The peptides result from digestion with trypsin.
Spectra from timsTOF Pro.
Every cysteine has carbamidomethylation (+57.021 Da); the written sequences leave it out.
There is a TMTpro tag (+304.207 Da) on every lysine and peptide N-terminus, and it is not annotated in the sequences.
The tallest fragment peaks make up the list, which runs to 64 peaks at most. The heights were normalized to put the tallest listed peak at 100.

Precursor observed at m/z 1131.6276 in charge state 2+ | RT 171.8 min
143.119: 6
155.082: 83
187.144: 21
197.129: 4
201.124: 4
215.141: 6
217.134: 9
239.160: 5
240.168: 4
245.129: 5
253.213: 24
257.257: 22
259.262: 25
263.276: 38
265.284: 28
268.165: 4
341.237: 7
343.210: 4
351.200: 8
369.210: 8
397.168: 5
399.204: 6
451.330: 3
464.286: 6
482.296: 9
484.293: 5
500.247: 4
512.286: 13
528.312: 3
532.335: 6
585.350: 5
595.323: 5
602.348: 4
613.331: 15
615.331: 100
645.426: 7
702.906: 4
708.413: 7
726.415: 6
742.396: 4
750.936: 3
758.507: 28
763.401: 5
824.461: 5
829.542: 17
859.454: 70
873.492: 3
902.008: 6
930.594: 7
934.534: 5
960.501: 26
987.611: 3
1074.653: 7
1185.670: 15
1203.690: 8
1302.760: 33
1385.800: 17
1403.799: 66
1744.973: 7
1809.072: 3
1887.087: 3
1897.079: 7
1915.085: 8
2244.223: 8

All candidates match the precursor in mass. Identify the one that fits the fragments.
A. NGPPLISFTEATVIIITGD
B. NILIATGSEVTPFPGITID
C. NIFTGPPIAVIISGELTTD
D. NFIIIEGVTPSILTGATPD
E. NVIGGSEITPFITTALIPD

Answer: B
Matched b and y ion counts: 1 for A, 15 for B, 2 for C, 0 for D and 1 for E.

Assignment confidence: 0.99
Fragment ions:
155.08  PG internal
201.12  VT internal
217.13  PF-CO internal
245.13  PF internal
268.17  PGI internal
369.21  PGIT internal
399.20  PFPG internal
482.30  PGITI internal
512.29  PFPGI internal
532.34  b2
613.33  PFPGIT internal
615.33  y6
645.43  b3
758.51  b4
829.54  b5
859.45  y8
930.59  b6
960.50  y9
987.61  b7
1074.65  b8
1185.67  b9-H2O
1203.69  b9
1302.76  b10
1385.80  b11-H2O
1403.80  b11
1744.97  b14
1887.09  a16
1897.08  b16-H2O
1915.09  b16